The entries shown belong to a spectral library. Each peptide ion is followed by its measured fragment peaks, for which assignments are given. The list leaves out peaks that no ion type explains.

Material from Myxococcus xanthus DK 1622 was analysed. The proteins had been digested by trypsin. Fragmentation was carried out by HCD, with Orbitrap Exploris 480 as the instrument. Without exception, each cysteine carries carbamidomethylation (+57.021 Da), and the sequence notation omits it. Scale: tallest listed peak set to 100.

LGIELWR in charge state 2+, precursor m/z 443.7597
300.157 5 internal GIE
344.170 4 y2-NH3
358.710 5 y5++
361.198 13 y2
413.241 4 b4
474.283 32 y3
585.316 5 y4-H2O
603.325 67 y4
716.407 27 y5
755.417 2 y6-H2O
773.430 100 y6
Probability: 0.99

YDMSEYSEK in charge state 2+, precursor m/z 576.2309
251.103 53 a2
258.144 5 y2-H2O
276.155 6 y2
279.098 70 b2
348.120 4 internal MSE
362.132 4 internal SEY-H2O
363.188 21 y3
380.144 5 internal SEY
437.182 5 y7++
508.239 3 y4-H2O
526.248 23 y4
655.294 19 y5
724.311 7 y6-H2O
742.327 77 y6
855.348 6 y7-H2O
873.366 100 y7
970.380 8 y8-H2O
988.393 91 y8
Probability: 0.99

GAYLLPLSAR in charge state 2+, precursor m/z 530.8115
272.166 5 y5++
277.155 8 internal YL
292.129 37 b3
328.709 3 y6++
333.189 2 y3
377.219 11 a4
405.214 18 b4
446.273 2 y4
490.304 5 a5
518.301 3 b5
521.807 2 p-H2O++
526.299 3 y5-NH3
543.325 100 y5
656.410 36 y6
769.496 20 y7
932.562 4 y8
Probability: 0.99

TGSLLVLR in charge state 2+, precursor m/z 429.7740
250.680 6 y4++
271.178 6 y2-NH3
288.203 19 y2
341.182 8 b4-H2O
341.734 11 y6-H2O++
370.246 11 y3-NH3
387.271 55 y3
420.771 10 p-H2O++
500.355 100 y4
613.445 38 y5
700.471 53 y6
739.482 5 y7-H2O
757.496 37 y7
Probability: 0.99